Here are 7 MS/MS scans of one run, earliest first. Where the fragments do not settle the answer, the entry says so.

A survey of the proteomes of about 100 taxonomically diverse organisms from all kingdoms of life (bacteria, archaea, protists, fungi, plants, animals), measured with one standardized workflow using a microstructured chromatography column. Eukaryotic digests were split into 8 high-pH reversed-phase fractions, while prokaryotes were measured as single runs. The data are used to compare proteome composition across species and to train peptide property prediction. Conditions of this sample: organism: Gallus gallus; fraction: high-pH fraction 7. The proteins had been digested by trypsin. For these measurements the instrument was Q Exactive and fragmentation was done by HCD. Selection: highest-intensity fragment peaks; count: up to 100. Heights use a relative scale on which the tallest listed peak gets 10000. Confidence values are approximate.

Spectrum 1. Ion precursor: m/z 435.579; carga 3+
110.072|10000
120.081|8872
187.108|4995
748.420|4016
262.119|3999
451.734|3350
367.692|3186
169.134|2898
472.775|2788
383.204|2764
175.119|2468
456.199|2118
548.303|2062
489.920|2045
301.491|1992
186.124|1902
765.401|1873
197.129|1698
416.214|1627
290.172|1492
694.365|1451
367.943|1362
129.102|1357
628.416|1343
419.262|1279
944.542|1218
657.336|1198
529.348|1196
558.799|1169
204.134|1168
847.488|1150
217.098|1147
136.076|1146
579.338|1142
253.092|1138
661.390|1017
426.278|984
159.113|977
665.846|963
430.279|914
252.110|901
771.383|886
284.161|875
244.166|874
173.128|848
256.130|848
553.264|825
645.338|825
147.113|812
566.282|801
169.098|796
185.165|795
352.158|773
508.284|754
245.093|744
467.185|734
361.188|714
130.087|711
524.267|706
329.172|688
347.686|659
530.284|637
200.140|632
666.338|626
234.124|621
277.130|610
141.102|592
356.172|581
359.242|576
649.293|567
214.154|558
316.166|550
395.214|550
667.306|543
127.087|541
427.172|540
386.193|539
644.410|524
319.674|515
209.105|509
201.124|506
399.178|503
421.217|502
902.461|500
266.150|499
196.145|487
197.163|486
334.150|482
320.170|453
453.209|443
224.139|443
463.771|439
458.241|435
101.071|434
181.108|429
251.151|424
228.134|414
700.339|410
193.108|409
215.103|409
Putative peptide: FNVPVSLESK[+57.0215]K (confidence 0.60); alternatively FNVPVSLESKK[+57.0215] (confidence 0.10)
The site of the modification is ambiguous.
Peaks accounted for (first sequence): 120.081 [Imm-F], 129.102 [y1-H2O], 130.087 [y1-NH3], 147.113 [y1], 234.124 [a2], 245.093 [b2-NH3], 262.119 [b2], 266.150 [PVS-H2O internal], 284.161 [PVS internal], 361.188 [b3], 419.262 [y3], 458.241 [b4], 463.771 [y8-H2O++], 472.775 [y8++], 548.303 [y4], 661.390 [y5], 748.420 [y6], 847.488 [y7], 944.542 [y8]

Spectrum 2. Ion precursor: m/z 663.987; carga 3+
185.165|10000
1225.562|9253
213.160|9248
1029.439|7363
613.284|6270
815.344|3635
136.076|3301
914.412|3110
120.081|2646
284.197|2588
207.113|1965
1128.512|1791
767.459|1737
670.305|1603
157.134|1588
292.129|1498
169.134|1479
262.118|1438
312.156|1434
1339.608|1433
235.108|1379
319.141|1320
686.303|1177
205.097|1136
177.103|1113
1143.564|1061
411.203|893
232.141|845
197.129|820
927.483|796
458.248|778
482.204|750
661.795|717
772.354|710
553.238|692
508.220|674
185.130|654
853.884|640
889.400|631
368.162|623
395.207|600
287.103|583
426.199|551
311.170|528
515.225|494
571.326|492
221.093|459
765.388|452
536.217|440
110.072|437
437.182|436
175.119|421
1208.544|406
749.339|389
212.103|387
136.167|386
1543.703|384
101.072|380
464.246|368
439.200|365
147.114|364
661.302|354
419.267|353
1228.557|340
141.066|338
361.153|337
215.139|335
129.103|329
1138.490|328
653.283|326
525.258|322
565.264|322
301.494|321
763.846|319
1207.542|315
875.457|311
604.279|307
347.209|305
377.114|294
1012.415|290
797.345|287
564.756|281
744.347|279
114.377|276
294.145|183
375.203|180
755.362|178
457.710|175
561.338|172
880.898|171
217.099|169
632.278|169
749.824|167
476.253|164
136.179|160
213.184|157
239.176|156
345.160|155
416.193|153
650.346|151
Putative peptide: VLAYGFNPVDVEN[-17.0265]GHYGR (confidence 0.70)
Peaks accounted for: 110.072 [Imm-H], 120.081 [Imm-F], 136.076 [Imm-Y], 157.134 [LA-CO internal], 169.134 [PV-CO internal], 175.119 [y1], 177.103 [GF-CO internal], 185.130 [LA internal], 185.165 [a2], 197.129 [PV internal], 205.097 [GF internal], 207.113 [AY-CO internal], 212.103 [NP internal], 213.160 [b2], 221.093 [YG internal], 232.141 [y2], 235.108 [AY internal], 262.118 [FN internal], 284.197 [b3], 292.129 [AYG internal], 311.170 [NPV internal], 312.156 [PVD internal], 319.141 [GFN internal], 368.162 [YGF internal], 395.207 [y3], 416.193 [GFNP internal], 426.199 [NPVD internal], 439.200 [AYGF internal], 457.710 [y8++], 482.204 [YGFN internal], 515.225 [y9++], 564.756 [y10++], 604.279 [y11-H2O++], 613.284 [y11++], 661.302 [y12-H2O++], 661.795 [y12-NH3++], 670.305 [y12++], 686.303 [y6], 765.388 [b7], 772.354 [y14++], 815.344 [y7], 853.884 [y15++], 889.400 [y16++], 914.412 [y8], 1012.415 [y9-NH3], 1029.439 [y9], 1128.512 [y10], 1207.542 [y11-H2O], 1208.544 [y11-NH3], 1225.562 [y11], 1339.608 [y12], 1543.703 [y14]

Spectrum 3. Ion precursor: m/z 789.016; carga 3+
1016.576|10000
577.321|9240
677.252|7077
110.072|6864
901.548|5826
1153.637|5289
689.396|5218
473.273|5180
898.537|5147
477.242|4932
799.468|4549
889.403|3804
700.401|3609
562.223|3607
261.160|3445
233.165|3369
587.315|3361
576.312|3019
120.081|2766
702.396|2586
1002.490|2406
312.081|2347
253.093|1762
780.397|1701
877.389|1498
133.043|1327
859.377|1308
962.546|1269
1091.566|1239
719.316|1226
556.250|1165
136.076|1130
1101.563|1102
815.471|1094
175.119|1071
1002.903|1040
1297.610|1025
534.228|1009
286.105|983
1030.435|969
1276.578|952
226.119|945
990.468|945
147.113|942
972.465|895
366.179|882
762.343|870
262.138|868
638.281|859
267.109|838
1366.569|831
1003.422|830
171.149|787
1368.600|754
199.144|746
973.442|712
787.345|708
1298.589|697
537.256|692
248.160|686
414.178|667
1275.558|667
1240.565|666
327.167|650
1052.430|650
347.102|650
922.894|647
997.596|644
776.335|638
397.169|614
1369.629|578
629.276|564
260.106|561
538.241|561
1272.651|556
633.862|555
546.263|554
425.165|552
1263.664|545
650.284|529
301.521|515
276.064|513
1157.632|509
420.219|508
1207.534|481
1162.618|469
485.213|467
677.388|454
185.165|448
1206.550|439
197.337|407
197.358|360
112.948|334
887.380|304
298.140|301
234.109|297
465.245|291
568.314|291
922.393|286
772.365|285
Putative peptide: FLVC[+57.0215]ADC[+57.0215]EAGPIGWHC[+57.0215]LDDK as its M+2 isotope (confidence 0.60)
Peaks accounted for: 110.072 [Imm-H], 120.081 [Imm-F], 133.043 [Imm-C(cam)], 147.113 [y1], 233.165 [a2], 261.160 [b2], 262.138 [y2], 650.284 [y5], 787.345 [y6], 922.393 [y16++], 922.894 [y16++ isotope], 1030.435 [y8], 1240.565 [y10], 1297.610 [y11]

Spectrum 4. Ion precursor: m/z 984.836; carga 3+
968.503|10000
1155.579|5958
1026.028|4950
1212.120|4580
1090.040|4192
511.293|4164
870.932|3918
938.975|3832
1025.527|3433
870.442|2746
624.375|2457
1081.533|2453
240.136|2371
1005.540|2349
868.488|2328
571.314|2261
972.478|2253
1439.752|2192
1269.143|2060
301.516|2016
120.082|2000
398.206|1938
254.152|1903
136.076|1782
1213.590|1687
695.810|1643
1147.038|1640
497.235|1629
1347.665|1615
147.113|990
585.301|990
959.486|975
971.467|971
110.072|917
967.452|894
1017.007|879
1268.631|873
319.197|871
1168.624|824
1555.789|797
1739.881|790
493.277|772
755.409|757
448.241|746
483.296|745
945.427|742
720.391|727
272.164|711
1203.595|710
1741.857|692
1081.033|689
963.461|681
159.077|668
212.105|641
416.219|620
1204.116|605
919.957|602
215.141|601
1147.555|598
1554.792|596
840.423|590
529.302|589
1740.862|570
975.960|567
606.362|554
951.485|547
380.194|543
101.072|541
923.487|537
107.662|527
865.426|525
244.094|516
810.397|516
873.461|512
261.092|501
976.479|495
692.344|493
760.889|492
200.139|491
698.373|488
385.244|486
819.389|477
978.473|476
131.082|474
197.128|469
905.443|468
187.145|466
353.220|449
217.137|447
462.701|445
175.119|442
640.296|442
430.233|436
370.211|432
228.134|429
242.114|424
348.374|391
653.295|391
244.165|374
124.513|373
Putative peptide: GTVGTLLMENPVGQN[+0.9840]GLTYHGLLHETAK as its M+1 isotope (confidence 0.90)
Peaks accounted for: 101.072 [Imm-Q], 110.072 [Imm-H], 131.082 [a2], 136.076 [Imm-Y], 147.113 [y1], 159.077 [b2], 187.145 [TL-CO internal], 197.128 [PV internal], 200.139 [y2-H2O], 212.105 [NP internal], 215.141 [TL internal], 240.136 [b3-H2O], 244.094 [EN internal], 254.152 [PVG internal], 261.092 [ME internal], 319.197 [y3], 380.194 [LHE internal], 385.244 [GTLL internal], 398.206 [b5-H2O], 416.219 [b5], 430.233 [y4-H2O], 448.241 [y4], 493.277 [LLHE internal], 497.235 [PVGQN[+0.9840] internal], 511.293 [b6-H2O], 529.302 [b6], 585.301 [y5], 624.375 [b7-H2O], 698.373 [y6], 720.391 [y13++], 755.409 [b8-H2O], 868.488 [y8], 870.442 [y16++], 919.957 [y17++], 959.486 [y18-H2O++], 968.503 [y18++], 1005.540 [y9], 1017.007 [y19-NH3++], 1025.527 [y19++], 1026.028 [y19++ isotope], 1081.033 [y20-H2O++], 1081.533 [y20-NH3++], 1090.040 [y20++], 1147.038 [y21-NH3++], 1155.579 [y21++], 1168.624 [y10], 1203.595 [y22-NH3++], 1212.120 [y22++], 1268.631 [y23++], 1269.143 [y23++ isotope], 1347.665 [y25++], 1439.752 [y13], 1554.792 [y14], 1555.789 [y14 isotope], 1739.881 [y16]

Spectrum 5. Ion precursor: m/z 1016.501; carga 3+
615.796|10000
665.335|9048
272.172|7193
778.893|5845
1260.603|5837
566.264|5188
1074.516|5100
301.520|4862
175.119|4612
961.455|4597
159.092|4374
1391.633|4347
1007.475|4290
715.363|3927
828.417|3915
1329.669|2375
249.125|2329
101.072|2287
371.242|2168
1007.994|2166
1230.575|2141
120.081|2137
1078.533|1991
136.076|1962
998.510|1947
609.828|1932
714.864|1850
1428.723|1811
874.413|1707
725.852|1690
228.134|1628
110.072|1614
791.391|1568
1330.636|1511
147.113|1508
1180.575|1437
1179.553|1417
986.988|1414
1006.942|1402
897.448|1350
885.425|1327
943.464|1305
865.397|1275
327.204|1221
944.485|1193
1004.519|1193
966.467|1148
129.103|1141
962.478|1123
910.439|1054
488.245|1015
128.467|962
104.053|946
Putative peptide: HVDAHATLNDGVVVQVMGELSNNM[+15.9949]QPVR as its M+1 isotope (confidence 0.90)
Peaks accounted for: 101.072 [Imm-Q], 104.053 [Imm-M], 110.072 [Imm-H], 175.119 [y1], 228.134 [LN internal], 327.204 [VVQ internal], 371.242 [y3], 566.264 [b11++], 615.796 [b12++], 665.335 [b13++], 714.864 [b14++], 715.363 [b14++ isotope], 778.893 [b15++], 828.417 [b16++], 874.413 [y7], 885.425 [b17-NH3++], 961.455 [y8], 986.988 [b19++], 1074.516 [b10], 1078.533 [b21-NH3++], 1230.575 [b12], 1260.603 [y11], 1329.669 [b13], 1391.633 [y12], 1428.723 [b14]

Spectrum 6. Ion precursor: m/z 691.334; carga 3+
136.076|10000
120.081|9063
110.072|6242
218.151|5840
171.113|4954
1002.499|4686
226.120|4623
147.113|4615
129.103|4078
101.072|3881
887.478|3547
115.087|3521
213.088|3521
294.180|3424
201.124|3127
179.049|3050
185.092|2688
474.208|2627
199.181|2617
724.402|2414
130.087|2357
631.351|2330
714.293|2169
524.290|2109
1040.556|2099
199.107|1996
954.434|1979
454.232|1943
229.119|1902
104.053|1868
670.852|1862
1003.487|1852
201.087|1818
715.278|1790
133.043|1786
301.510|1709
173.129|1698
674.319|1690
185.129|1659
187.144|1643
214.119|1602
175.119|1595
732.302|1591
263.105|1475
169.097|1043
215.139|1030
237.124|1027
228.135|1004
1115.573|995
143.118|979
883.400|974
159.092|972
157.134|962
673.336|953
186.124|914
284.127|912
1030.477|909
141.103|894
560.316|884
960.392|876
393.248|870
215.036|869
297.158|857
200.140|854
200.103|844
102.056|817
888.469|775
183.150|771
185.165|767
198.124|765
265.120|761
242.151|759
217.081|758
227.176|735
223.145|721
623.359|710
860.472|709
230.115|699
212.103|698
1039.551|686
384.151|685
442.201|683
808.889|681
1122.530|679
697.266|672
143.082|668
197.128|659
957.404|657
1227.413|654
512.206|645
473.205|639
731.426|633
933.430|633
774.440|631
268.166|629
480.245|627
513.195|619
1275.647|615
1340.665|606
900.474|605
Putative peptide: GGTNAEMAPQIDYTVMVFK (confidence 0.99)
Peaks accounted for: 101.072 [Imm-Q], 102.056 [Imm-E], 104.053 [Imm-M], 120.081 [Imm-F], 129.103 [y1-H2O], 130.087 [y1-NH3], 136.076 [Imm-Y], 147.113 [y1], 197.128 [y3++], 294.180 [y2], 297.158 [APQ internal], 384.151 [b5-NH3], 393.248 [y3], 454.232 [PQID internal], 512.206 [b6-H2O], 513.195 [b6-NH3], 524.290 [y4], 623.359 [y5], 670.852 [y11++], 714.293 [b8-H2O], 715.278 [b8-NH3], 724.402 [y6], 732.302 [b8], 887.478 [y7], 957.404 [b10], 1002.499 [y8], 1115.573 [y9]

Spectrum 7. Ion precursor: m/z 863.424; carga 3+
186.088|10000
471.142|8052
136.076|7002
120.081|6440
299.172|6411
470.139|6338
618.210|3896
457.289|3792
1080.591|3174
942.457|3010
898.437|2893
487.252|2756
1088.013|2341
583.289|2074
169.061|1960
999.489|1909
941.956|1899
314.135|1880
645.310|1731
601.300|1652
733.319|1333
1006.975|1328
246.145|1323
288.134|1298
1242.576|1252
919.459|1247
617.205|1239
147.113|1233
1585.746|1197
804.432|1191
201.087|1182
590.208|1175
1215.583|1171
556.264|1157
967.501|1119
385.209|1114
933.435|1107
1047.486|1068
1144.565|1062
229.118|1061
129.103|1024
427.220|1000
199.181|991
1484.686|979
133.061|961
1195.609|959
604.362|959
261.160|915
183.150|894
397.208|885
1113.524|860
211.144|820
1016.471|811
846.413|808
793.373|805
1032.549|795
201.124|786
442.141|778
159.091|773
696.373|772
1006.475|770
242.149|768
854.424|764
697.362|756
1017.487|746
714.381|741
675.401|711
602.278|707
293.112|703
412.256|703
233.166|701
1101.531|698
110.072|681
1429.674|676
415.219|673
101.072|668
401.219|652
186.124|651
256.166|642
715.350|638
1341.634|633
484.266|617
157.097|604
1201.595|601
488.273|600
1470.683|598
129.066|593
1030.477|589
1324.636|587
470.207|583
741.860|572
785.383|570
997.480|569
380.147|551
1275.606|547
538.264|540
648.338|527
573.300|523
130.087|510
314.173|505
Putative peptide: GQLIYESPITC[+57.0215]EYLDEAFPGRK as its M+2 isotope (confidence 0.99)
Peaks accounted for: 101.072 [Imm-Q], 120.081 [Imm-F], 129.103 [y1-H2O], 130.087 [y1-NH3], 136.076 [Imm-Y], 147.113 [y1], 169.061 [b2-NH3], 186.088 [b2], 299.172 [b3], 314.135 [ESP internal], 380.147 [YES internal], 412.256 [b4], 427.220 [ESPI internal], 457.289 [y4], 604.362 [y5], 675.401 [y6], 793.373 [y13++], 804.432 [y7], 898.437 [y15++], 919.459 [y8], 933.435 [y16-NH3++], 941.956 [y16++], 942.457 [y16++ isotope], 997.480 [y17-H2O++], 1006.475 [y17++], 1006.975 [y17++ isotope], 1032.549 [y9], 1088.013 [y18++], 1144.565 [y19++], 1195.609 [y10], 1324.636 [y11], 1484.686 [y12], 1585.746 [y13]